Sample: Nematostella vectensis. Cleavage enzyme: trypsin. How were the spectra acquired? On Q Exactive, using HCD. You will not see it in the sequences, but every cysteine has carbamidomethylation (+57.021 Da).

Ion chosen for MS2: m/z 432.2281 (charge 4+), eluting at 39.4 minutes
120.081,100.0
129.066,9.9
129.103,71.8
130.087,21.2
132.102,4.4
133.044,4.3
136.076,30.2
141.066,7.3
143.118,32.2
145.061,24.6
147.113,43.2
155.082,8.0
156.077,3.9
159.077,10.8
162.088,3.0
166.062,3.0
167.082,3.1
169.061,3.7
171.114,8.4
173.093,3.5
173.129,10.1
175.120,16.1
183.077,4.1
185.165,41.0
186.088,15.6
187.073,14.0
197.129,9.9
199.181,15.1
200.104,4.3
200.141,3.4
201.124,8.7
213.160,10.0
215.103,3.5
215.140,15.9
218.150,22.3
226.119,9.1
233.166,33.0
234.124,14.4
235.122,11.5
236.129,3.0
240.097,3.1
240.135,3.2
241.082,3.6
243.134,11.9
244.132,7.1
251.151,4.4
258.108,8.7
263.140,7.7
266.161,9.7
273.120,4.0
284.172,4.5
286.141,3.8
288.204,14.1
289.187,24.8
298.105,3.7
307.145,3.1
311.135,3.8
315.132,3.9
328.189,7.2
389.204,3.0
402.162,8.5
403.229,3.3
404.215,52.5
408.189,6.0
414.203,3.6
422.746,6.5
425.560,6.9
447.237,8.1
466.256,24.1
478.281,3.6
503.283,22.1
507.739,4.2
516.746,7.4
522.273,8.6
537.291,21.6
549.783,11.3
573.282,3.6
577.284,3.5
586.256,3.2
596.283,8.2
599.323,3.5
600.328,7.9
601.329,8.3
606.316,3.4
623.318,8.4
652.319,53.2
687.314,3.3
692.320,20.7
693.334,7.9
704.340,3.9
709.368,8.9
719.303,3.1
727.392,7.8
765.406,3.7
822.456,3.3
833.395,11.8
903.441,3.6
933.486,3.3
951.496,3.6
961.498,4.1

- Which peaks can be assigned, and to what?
  147.113: y1; 218.150: y2; 289.187: y3; 404.215: y4; 503.283: y5; 833.395: y9; 961.498: y10; 549.783: y11++; 727.392: y14++; 145.061: b2; 273.120: b3; 402.162: b4; 129.103: y1-H2O; 130.087: y1-NH3; 200.141: y2-H2O; 201.124: y2-NH3; 933.486: b9-NH3; 258.108: int(DAA); 286.141: int(AVD); 315.132: int(GQE)

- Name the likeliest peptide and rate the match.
  SGQEIIHKGDSAVDAAK
Certainty: very high

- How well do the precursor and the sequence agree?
  m/z calculated: 432.2246. Resulting error: +8.1 ppm.

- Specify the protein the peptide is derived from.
  NADH dehydrogenase [ubiquinone] iron-sulfur protein 4, mitochondrial (NEMVEDRAFT_v1g236104, A7SYP5), residues 31 to 47.

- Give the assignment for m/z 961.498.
  The identity of the m/z 961.498 peak is y10: the last 10 residues (KGDSAVDAAK), charge 1+.

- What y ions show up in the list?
  y1, y2, y3, y4, y5, y9, y10, y11 and y14.